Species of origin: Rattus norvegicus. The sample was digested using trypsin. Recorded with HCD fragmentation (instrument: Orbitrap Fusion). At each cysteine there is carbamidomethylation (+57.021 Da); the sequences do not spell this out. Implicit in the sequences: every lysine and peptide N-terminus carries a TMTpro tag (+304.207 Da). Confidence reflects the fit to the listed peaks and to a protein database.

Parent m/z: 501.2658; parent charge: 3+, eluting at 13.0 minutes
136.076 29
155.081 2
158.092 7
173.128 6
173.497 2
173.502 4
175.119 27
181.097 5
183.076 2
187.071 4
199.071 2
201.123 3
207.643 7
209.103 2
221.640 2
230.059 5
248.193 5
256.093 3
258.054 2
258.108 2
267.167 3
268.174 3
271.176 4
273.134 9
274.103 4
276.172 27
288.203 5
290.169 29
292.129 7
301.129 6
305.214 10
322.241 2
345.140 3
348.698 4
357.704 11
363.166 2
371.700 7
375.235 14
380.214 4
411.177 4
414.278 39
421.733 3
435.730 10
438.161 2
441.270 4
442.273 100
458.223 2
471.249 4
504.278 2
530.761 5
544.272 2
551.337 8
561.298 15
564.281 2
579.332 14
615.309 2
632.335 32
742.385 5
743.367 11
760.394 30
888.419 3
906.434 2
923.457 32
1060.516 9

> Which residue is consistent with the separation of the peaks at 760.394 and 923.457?
They sit 163.063 apart, and that matches tyrosine (Y) (residue mass 163.063).

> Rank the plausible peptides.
{"HHYQAGESLR": "99%"}

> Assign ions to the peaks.
136.076  immonium Y
158.092  y1-NH3
173.128  SL-CO internal
175.119  y1
187.071  GE internal
201.123  SL internal
221.640  b1 2+
256.093  GES-H2O internal
258.108  AGE internal
271.176  y2-NH3
273.134  HY-CO internal
274.103  GES internal
288.203  y2
290.169  b2 2+
292.129  YQ internal
301.129  HY internal
305.214  whole tag
345.140  AGES internal
363.166  YQA internal
371.700  b3 2+
375.235  y3
414.278  a1
435.730  b4 2+
442.273  b1
471.249  b5 2+
504.278  y4
530.761  y9 2+
544.272  y5-NH3
551.337  a2
561.298  y5
564.281  b7 2+
579.332  b2
615.309  y6-NH3
632.335  y6
743.367  y7-NH3
760.394  y7
906.434  y8-NH3
923.457  y8
1060.516  y9